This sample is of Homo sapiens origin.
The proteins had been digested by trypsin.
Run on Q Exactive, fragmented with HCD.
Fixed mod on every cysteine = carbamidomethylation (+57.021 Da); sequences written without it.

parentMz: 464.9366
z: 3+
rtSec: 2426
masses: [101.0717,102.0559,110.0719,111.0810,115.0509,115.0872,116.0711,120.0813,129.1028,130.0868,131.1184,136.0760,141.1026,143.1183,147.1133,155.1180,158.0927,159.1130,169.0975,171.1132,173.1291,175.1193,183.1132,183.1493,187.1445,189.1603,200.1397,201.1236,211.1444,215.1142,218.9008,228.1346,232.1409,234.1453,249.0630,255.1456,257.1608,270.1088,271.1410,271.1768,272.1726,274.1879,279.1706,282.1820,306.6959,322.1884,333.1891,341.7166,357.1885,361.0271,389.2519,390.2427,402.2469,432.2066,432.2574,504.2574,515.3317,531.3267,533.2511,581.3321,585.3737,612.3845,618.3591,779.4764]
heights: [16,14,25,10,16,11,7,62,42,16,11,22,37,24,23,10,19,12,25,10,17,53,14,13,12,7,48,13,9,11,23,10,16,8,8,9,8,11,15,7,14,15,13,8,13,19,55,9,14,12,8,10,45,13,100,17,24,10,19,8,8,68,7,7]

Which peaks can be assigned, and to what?
175.1193 (y1 +R); 274.1879 (y2 +V); 402.2469 (y3 +Q); 515.3317 (y4 +L); 612.3845 (y5 +P); 306.6959 (y5++); 169.0975 (b2 +AP); 282.1820 (b3 +L); 158.0927 (y1-NH3); 257.1608 (y2-NH3); 141.1026 (a2); 101.0717 (immonium Q); 102.0559 (immonium E)

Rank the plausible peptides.
APLK[GG]QEPLQVR
How sure: high

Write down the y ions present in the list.
y1, y2, y3, y4 and y5.

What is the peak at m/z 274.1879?
The peak at m/z 274.1879 comes from y2, that is, the last 2 residues (VR), charge 1+.